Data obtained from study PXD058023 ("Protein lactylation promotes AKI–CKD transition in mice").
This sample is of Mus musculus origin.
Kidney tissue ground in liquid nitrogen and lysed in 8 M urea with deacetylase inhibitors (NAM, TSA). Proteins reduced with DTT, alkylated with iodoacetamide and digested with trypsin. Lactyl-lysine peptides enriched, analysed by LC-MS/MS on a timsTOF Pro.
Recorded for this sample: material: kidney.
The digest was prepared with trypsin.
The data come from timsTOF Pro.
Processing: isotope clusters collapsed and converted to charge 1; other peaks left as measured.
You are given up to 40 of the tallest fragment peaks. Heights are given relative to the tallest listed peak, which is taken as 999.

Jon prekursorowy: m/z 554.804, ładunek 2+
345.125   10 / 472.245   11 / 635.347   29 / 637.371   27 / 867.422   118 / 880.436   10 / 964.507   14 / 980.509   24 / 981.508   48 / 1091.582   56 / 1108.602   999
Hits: {"KLDDTK(hib)FR": "35%"}
What each peak is:
472.245 → b4
637.371 → y4
867.422 → y6
980.509 → y7
1108.602 → p